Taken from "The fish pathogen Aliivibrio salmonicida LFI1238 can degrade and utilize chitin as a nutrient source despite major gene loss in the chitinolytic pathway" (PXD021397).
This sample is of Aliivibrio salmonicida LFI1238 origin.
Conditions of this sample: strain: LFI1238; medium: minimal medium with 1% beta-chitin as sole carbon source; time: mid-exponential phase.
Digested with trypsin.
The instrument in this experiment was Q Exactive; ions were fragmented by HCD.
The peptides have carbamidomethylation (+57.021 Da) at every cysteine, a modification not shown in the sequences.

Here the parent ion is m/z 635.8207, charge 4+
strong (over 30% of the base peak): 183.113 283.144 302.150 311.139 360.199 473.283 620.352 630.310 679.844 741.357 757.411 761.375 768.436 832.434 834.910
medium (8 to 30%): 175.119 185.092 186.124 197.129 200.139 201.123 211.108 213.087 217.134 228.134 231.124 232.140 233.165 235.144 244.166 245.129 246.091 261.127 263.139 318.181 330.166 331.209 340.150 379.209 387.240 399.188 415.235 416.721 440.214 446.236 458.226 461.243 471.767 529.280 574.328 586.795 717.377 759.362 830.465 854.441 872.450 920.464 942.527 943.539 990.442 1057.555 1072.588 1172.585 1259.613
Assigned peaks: y1+ at 175.119; GK internal at 186.124; a2+ at 200.139; b2-NH3+ at 211.108; PF-CO internal at 217.134; b2+ at 228.134; y2+ at 232.140; YV-CO internal at 235.144; PF internal at 245.129; YV internal at 263.139; FY-CO internal at 283.144; PFG internal at 302.150; FY internal at 311.139; FGI internal at 318.181; VET internal at 330.166; b3-NH3+ at 340.150; y3+ at 360.199; y6++ at 379.209; PFGI internal at 415.235; b4-H2O+ at 440.214; b4+ at 458.226; y8++ at 471.767; y4+ at 473.283; y9++ at 529.280; y10++ at 586.795; y5+ at 620.352; y11++ at 630.310; y12++ at 679.844; b7-H2O+ at 741.357; y6+ at 757.411; b7+ at 759.362; y13++ at 761.375; y14++ at 834.910; b8-H2O+ at 854.441; b8+ at 872.450; y8+ at 942.527; y8+ 13C at 943.539; y9+ at 1057.555; y10+ at 1172.585; y11+ at 1259.613
Proposed peptides:
1) QVETPFGIFYVSDDGKHFIQGR (very high, 99%)
Precursor mass error: +1.6 ppm; Matched intensity: 73%; Cleavages seen: 16 of 21; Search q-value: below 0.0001; From protein: Thiol:disulfide interchange protein (dsbC, B6EMW9); Taxon: Aliivibrio salmonicida; Precursor neutral mass: 2539.254 Da; Residues the ladder does not order: Q1-V2, E3-T4, P5-G7, G15-K16